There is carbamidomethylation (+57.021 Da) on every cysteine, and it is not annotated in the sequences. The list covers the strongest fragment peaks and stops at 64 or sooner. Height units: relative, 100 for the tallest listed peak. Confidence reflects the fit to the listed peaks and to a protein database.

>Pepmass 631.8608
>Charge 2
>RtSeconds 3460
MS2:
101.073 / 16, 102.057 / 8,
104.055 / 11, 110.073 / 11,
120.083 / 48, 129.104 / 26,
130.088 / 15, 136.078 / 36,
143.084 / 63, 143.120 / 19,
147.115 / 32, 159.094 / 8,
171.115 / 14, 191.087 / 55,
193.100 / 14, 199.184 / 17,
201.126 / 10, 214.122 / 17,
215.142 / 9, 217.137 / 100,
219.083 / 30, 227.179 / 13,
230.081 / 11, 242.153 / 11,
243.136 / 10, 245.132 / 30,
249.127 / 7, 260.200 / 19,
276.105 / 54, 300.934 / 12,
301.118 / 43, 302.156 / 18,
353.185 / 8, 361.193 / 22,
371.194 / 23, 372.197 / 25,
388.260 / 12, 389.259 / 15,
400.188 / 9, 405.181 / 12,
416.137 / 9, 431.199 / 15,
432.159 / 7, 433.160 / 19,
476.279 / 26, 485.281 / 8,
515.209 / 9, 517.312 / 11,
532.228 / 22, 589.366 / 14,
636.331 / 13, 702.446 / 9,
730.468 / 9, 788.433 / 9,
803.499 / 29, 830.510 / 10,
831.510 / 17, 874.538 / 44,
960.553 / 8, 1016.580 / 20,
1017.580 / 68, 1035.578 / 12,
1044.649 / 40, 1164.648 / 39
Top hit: SMGLATLISIEK (confidence 0.90)
Modified residues: none | Theoretical neutral mass: 1261.6952 Da | Precursor mass error: +9.4 ppm | Intensity explained: 31% | Cleavages seen: 8 of 11 | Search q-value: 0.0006 | Source protein: CRISPR-associated endonuclease Cas9 (cas9, A0A7Z8CYP2) | Taxon: Carnobacterium divergens | Measured neutral mass: 1261.707 Da | Residues whose order the peaks leave open: S1-M2, S9-E11
What each peak is:
* 147.115 = y1 +K
* 476.279 = y4 +SIE
* 589.366 = y5 +I
* 702.446 = y6 +L
* 803.499 = y7 +T
* 874.538 = y8 +A
* 1044.649 = y10 +GL
* 219.083 = b2 +SM
* 276.105 = b3 +G
* 129.104 = y1-H2O
* 130.088 = y1-NH3
* 191.087 = a2
* 242.153 = GLA internal
* 302.156 = MGL internal
* 102.057 = Imm-E
* 104.055 = Imm-M

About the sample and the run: Experimental condition: material: bacterial cells; medium: meat simulation medium; time: exponential growth phase. Protease used: trypsin. Instrument: Q Exactive HF-X, HCD.